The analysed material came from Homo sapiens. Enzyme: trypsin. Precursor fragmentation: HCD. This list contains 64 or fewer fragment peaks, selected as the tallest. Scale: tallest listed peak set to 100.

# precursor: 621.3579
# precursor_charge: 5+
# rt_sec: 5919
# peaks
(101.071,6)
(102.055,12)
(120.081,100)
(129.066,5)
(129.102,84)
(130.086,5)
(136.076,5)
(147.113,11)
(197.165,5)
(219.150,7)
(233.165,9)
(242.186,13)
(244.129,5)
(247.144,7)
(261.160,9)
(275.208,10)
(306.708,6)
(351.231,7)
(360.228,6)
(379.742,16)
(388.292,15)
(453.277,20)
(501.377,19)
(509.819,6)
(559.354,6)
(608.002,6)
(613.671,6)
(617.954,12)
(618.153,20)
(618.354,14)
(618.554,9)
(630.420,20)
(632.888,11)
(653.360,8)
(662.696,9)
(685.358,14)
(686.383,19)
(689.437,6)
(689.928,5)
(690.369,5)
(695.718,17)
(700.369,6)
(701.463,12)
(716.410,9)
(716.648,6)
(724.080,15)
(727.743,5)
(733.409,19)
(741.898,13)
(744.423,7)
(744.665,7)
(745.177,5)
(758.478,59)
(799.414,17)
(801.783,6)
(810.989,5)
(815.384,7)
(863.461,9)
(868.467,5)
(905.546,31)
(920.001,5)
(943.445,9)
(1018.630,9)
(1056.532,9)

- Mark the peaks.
  101.07 (imm(Q)); 102.06 (imm(E)); 120.08 (imm(F)); 129.07 (GA internal); 129.10 (y1-H2O+); 130.09 (y1-NH3+); 147.11 (y1+); 219.15 (FV-CO internal); 233.17 (LF-CO internal); 242.19 (b2+); 244.13 (DK internal); 247.14 (FV internal); 261.16 (LF internal); 275.21 (y2+); 306.71 (y5-H2O++); 351.23 (y6++); 360.23 (LFV internal); 379.74 (y7++); 388.29 (y3+); 453.28 (y8++); 501.38 (y4+); 509.82 (y9++); 559.35 (y10++); 613.67 (b17+++); 617.95 (precursor-NH3^5); 618.15 (precursor-NH3^5 M+1); 618.35 (precursor-NH3^5 M+2); 618.55 (precursor-NH3^5 M+3); 630.42 (y5+); 632.89 (y11++); 662.70 (b18+++); 685.36 (b13++); 695.72 (b19+++); 700.37 (b7+); 701.46 (y6+); 733.41 (b20+++); 741.90 (b14++); 758.48 (y7+); 799.41 (b15++); 810.99 (y14++); 815.38 (b8+); 863.46 (b16++); 905.55 (y8+); 920.00 (b17++); 943.45 (b9+); 1018.63 (y9+); 1056.53 (b10+)

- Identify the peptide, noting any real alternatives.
  1. KLGGSQEDQIKNAIDKLFVLFGAEILKK (high, 99%)